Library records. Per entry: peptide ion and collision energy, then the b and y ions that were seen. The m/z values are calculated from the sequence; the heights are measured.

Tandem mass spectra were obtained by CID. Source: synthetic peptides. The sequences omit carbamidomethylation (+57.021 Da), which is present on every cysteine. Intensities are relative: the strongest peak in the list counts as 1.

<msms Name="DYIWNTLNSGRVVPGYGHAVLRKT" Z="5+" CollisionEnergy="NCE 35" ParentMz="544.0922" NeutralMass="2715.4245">
<mz>173.120 202.634 206.143 248.160 259.176 275.508 279.098 294.515 308.711 344.229 392.182 404.262 412.759 433.251 441.269 517.346 518.307 537.314 551.312 578.261 599.838 616.414 649.372 660.820 675.717 677.334 687.451 692.304 698.907 701.013 710.354 713.731 793.352 805.468 808.415 813.452 824.510 866.463 867.806 881.532 906.436 918.457 946.968 962.547 1020.479 1044.595 1100.550 1101.616 1107.510 1157.092 1164.532 1198.669 1219.674 1297.738 1396.806 1419.702 1518.770</mz>
<h>0.003 0.004 0.008 0.004 0.006 0.001 0.276 0.003 0.006 0.009 0.149 0.013 0.015 0.010 0.016 0.053 0.034 0.001 0.030 1.000 0.350 0.032 0.069 0.065 0.251 0.016 0.048 0.040 0.008 0.067 0.174 0.178 0.194 0.004 0.003 0.003 0.006 0.004 0.002 0.003 0.012 0.002 0.001 0.001 0.002 0.001 0.001 0.001 0.001 0.001 0.001 0.001 0.001 0.001 0.001 0.001 0.001</h>
<assignment>"y4+++" "y3++" "y5+++" "y2" "y4++" "y7+++" "b2" "y8+++" "y5++" "y6++" "b3" "y3" "y7++" "y12+++" "y8++" "y4" "y14+++" "y15+++" "y10++" "b4" "y11++" "y5" "y12++" "b11++" "y19+++" "b18+++" "y6" "b5" "y13++" "b19+++" "b12++" "y20+++" "b6" "y15++" "b14++" "y22+++" "y7" "b23+++" "y23+++" "y8" "b7" "b16++" "b17++" "y18++" "b8" "y9" "b20++" "y10" "b9" "b21++" "b10" "y11" "y22++" "y12" "y13" "b12" "b13"</assignment>
</msms>

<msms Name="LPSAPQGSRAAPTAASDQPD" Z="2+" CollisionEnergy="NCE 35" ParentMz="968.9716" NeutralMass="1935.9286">
<mz>298.176 359.156 369.213 466.266 474.183 483.262 518.780 561.215 567.307 594.325 600.286 617.831 632.252 643.802 651.346 653.349 672.313 688.868 703.289 732.384 738.378 784.869 789.897 804.337 820.387 853.926 863.903 894.479 901.390 902.453 912.430 972.427 1036.553 1043.464 1133.606 1199.565 1234.654 1286.597 1305.691 1343.619 1376.728 1463.760 1471.677 1568.730 1578.787 1639.767 1706.846 1726.799</mz>
<h>0.006 0.036 0.027 0.003 0.010 0.005 0.003 0.031 0.003 0.028 0.002 0.008 0.061 0.008 0.013 0.057 0.018 0.038 0.029 0.024 0.018 0.231 0.335 0.014 0.084 1.000 0.021 0.115 0.499 0.202 0.174 0.003 0.793 0.023 0.023 0.038 0.085 0.024 0.193 0.088 0.227 0.051 0.012 0.189 0.262 0.017 0.161 0.033</h>
<assignment>"b3" "y3" "b4" "b5" "y4" "b10++" "b11++" "y5" "b12++" "b6" "y12++" "b13++" "y6" "y13++" "b7" "b14++" "y14++" "b15++" "y7" "b16++" "b8" "y16++" "b17++" "y8" "y17++" "b18++" "y18++" "b9" "y9" "b19++" "y19++" "y10" "b11" "y11" "b12" "y12" "b13" "y13" "b14" "y14" "b15" "b16" "y15" "y16" "b17" "y17" "b18" "y18"</assignment>
</msms>

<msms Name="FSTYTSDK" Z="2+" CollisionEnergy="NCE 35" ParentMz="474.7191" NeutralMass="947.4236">
<mz>147.113 235.108 262.140 307.145 336.155 357.669 401.185 450.219 499.219 600.266 613.283 687.298 714.330 801.362 802.325</mz>
<h>0.012 0.329 0.011 0.001 0.015 0.043 0.010 0.119 0.019 0.009 0.234 0.002 1.000 0.197 0.116</h>
<assignment>"y1" "b2" "y2" "y5++" "b3" "y6++" "y7++" "y4" "b4" "b5" "y5" "b6" "y6" "y7" "b7"</assignment>
</msms>

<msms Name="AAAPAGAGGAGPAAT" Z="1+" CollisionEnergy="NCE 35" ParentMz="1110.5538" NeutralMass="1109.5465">
<mz>359.193 382.208 416.214 439.230 487.251 510.267 544.273 567.289 601.294 624.310 672.331 695.347 729.353 752.369 800.390 849.421 897.442 920.458 968.480 991.496 1039.517</mz>
<h>0.010 0.001 0.005 0.007 0.006 0.012 0.037 0.012 0.108 0.085 0.027 0.286 0.112 0.190 0.011 0.073 1.000 0.290 0.323 0.970 0.003</h>
<assignment>"y4" "b5" "y5" "b6" "y6" "b7" "y7" "b8" "y8" "b9" "y9" "b10" "y10" "b11" "y11" "b12" "y12" "b13" "y13" "b14" "y14"</assignment>
</msms>

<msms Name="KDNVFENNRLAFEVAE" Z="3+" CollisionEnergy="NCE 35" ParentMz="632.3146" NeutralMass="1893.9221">
<mz>219.098 229.124 244.129 318.166 358.172 367.179 424.201 447.209 457.241 481.222 524.775 581.796 594.277 604.309 646.318 651.333 665.314 719.852 724.868 733.352 778.398 789.389 826.407 838.923 847.394 874.442 883.921 934.499 961.437 1048.542 1117.538 1162.585</mz>
<h>0.060 0.002 0.002 0.018 0.001 0.001 0.002 0.025 0.005 0.002 0.002 0.003 0.032 0.015 0.003 0.099 0.008 0.006 0.120 0.004 0.007 0.276 0.008 0.955 0.004 1.000 0.010 0.002 0.001 0.001 0.003 0.001</h>
<assignment>"y2" "b4++" "b2" "y3" "b3" "b6++" "b7++" "y4" "b4" "b8++" "y9++" "y10++" "y5" "b5" "y11++" "b11++" "y6" "y12++" "b12++" "b6" "y7" "b13++" "y14++" "b14++" "b7" "b15++" "y15++" "y8" "b8" "y9" "b9" "y10"</assignment>
</msms>

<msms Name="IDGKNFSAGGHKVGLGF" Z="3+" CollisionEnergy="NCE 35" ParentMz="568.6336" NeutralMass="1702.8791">
<mz>166.086 223.108 229.118 286.140 336.192 338.177 379.221 381.693 393.213 407.732 414.235 417.211 436.243 445.722 471.761 515.277 528.278 542.762 588.812 606.810 620.377 645.833 656.344 675.346 684.855 709.881 738.391 741.397 757.436 762.378 769.907 795.905 814.457 833.415 871.478 890.437 942.516 947.458 1029.548 1084.517 1176.616 1290.659 1311.680 1368.702</mz>
<h>0.078 0.191 0.116 0.021 0.028 0.008 0.284 0.021 0.045 0.192 0.043 0.017 0.307 0.021 0.268 0.224 0.040 0.453 0.119 0.084 0.320 0.590 0.271 0.094 0.135 0.087 1.000 0.591 0.177 0.090 0.622 0.723 0.106 0.097 0.241 0.038 0.093 0.066 0.059 0.016 0.017 0.004 0.001 0.001</h>
<assignment>"y1" "y2" "b2" "b3" "y3" "b6++" "y7++" "b7++" "y4" "y8++" "b4" "b8++" "y9++" "b9++" "y10++" "y11++" "b5" "b11++" "y12++" "b12++" "y6" "y13++" "b13++" "b6" "b14++" "y14++" "y15++" "b15++" "y7" "b7" "b16++" "y16++" "y8" "b8" "y9" "b9" "y10" "b10" "y11" "b11" "y12" "y13" "b13" "b14"</assignment>
</msms>

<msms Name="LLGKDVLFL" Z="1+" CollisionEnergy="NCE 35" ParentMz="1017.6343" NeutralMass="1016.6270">
<mz>284.197 392.254 412.292 491.323 527.319 606.350 626.387 734.445 739.471 791.466 886.540 904.550</mz>
<h>0.001 0.001 0.033 0.003 0.054 0.004 0.244 0.022 0.547 0.097 1.000 0.043</h>
<assignment>"b3" "y3" "b4" "y4" "b5" "y5" "b6" "y6" "b7" "y7" "b8" "y8"</assignment>
</msms>

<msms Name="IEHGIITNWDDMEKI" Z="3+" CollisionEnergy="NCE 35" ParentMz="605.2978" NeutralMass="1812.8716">
<mz>195.123 219.111 243.134 260.197 260.644 318.157 332.195 375.671 380.193 382.719 389.239 437.214 439.740 468.710 520.280 525.732 532.780 550.298 576.255 590.293 632.798 635.307 647.807 663.382 689.340 713.327 717.850 750.334 764.430 777.848 786.380 841.896 850.901 878.473 936.413 1050.456 1064.552 1179.579 1294.606 1554.689</mz>
<h>0.009 0.018 0.101 0.079 0.022 0.062 0.005 0.034 0.021 0.027 0.064 0.042 0.166 0.167 0.196 0.331 0.309 0.128 0.176 0.377 0.032 0.184 0.114 0.111 0.020 0.101 0.011 0.321 0.091 0.270 0.009 1.000 0.045 0.121 0.180 0.044 0.010 0.004 0.004 0.011</h>
<assignment>"y3++" "b4++" "b2" "y2" "y4++" "y5++" "b6++" "y6++" "b3" "b7++" "y3" "b4" "b8++" "y7++" "y4" "y8++" "b9++" "b5" "y9++" "b10++" "y10++" "y5" "b11++" "b6" "y11++" "b12++" "y12++" "y6" "b7" "b13++" "y13++" "b14++" "y14++" "b8" "y7" "y8" "b9" "b10" "b11" "b13"</assignment>
</msms>

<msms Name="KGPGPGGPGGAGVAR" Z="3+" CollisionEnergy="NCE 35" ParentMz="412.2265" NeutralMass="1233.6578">
<mz>142.092 173.116 175.119 186.124 201.627 219.129 237.145 246.156 247.640 265.656 276.150 283.176 324.677 340.198 342.693 345.224 353.188 371.204 399.714 402.246 417.217 437.251 445.728 448.241 473.283 476.752 494.272 495.262 525.278 530.305 530.780 551.294 553.789 587.326 648.346 684.379 705.368 741.400 762.389 798.422 833.426 890.448</mz>
<h>0.001 0.007 0.015 0.021 0.026 0.001 0.081 0.196 0.022 0.073 0.016 0.028 0.060 0.103 0.398 0.149 0.125 0.076 0.024 1.000 0.099 0.053 0.097 0.026 0.153 0.023 0.078 0.112 0.091 0.136 0.136 0.240 0.021 0.131 0.005 0.011 0.188 0.001 0.092 0.002 0.022 0.014</h>
<assignment>"b3++" "y3++" "y1" "b2" "y4++" "b5++" "y5++" "y2" "b6++" "y6++" "b7++" "b3" "b8++" "b4" "y8++" "y3" "b9++" "y9++" "y10++" "y4" "b11++" "b5" "b12++" "y11++" "y5" "y12++" "b6" "b13++" "y13++" "y6" "b14++" "b7" "y14++" "y7" "b8" "y8" "b9" "y9" "b10" "y10" "b11" "b12"</assignment>
</msms>

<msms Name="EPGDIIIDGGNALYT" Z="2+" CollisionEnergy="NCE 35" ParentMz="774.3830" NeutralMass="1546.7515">
<mz>227.103 283.129 284.124 396.213 399.151 467.250 512.235 581.293 625.319 638.314 695.336 738.403 810.363 853.430 910.452 923.447 967.473 1036.531 1081.516 1149.615 1152.553 1265.637 1321.663 1428.701</mz>
<h>0.002 0.204 0.019 0.025 0.011 0.030 0.051 0.021 0.115 0.014 0.067 0.225 0.177 0.069 0.017 0.124 0.034 0.066 0.043 0.009 0.227 1.000 0.001 0.007</h>
<assignment>"b2" "y2" "b3" "y3" "b4" "y4" "b5" "y5" "b6" "y6" "y7" "b7" "y8" "b8" "b9" "y9" "b10" "y10" "b11" "y11" "b12" "b13" "y13" "b14"</assignment>
</msms>

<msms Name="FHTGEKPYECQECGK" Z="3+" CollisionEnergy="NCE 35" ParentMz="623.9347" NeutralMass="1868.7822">
<mz>204.134 222.106 247.107 285.135 286.627 311.137 364.165 386.182 391.152 399.201 443.204 455.673 480.732 493.208 537.205 545.254 572.246 585.731 621.266 625.269 649.779 689.298 700.341 714.300 742.811 753.820 781.297 793.335 797.394 833.835 861.864 862.346 910.339 960.457 1073.403 1089.500 1170.455 1249.531 1298.550 1427.593 1484.615</mz>
<h>0.010 0.004 0.001 0.431 0.054 0.003 0.057 0.047 0.012 0.005 0.005 0.011 0.006 0.024 0.011 0.036 0.029 0.214 0.002 0.001 0.070 0.011 0.016 0.021 0.842 0.022 0.063 1.000 0.012 0.008 0.014 0.049 0.042 0.004 0.015 0.002 0.104 0.001 0.004 0.001 0.001</h>
<assignment>"y2" "b4++" "y4++" "b2" "b5++" "y5++" "y3" "b3" "y6++" "b7++" "b4" "y7++" "b8++" "y4" "y8++" "b9++" "b5" "y9++" "y5" "b10++" "y10++" "b11++" "b6" "y11++" "y12++" "b12++" "y6" "y13++" "b7" "b13++" "y14++" "b14++" "y7" "b8" "y8" "b9" "y9" "b10" "y10" "y11" "y12"</assignment>
</msms>

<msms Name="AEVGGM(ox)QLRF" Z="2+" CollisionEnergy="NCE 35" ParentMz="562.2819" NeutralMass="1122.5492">
<mz>166.086 201.087 300.155 322.187 355.686 357.177 384.197 412.708 414.198 435.271 462.242 479.742 526.763 561.234 563.330 689.292 710.365 767.387 802.376 824.408 923.477 958.477 1052.519</mz>
<h>0.015 0.117 0.075 0.218 0.001 0.025 0.009 0.014 0.009 0.056 1.000 0.499 0.015 0.001 0.001 0.025 0.030 0.103 0.133 0.415 0.154 0.044 0.001</h>
<assignment>"y1" "b2" "b3" "y2" "y5++" "b4" "y6++" "y7++" "b5" "y3" "y8++" "b9++" "y9++" "b6" "y4" "b7" "y5" "y6" "b8" "y7" "y8" "b9" "y9"</assignment>
</msms>

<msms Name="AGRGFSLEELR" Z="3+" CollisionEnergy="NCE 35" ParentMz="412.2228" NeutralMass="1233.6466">
<mz>129.066 144.605 175.119 209.126 245.132 273.648 285.167 288.203 288.648 330.190 342.188 345.190 373.706 417.246 447.240 474.233 475.751 489.257 530.775 546.288 553.801 576.289 582.312 659.372 689.373 746.404 818.416 947.458</mz>
<h>0.003 0.001 0.136 0.011 0.013 0.079 0.024 0.325 0.325 0.246 0.003 0.249 0.060 0.203 0.002 0.125 0.009 0.099 0.026 1.000 0.011 0.180 0.022 0.074 0.168 0.014 0.013 0.002</h>
<assignment>"b2" "y2++" "y1" "y3++" "b5++" "y4++" "b3" "y2" "b6++" "y5++" "b4" "b7++" "y6++" "y3" "y7++" "b9++" "y8++" "b5" "b10++" "y4" "y9++" "b6" "y10++" "y5" "b7" "y6" "b8" "b9"</assignment>
</msms>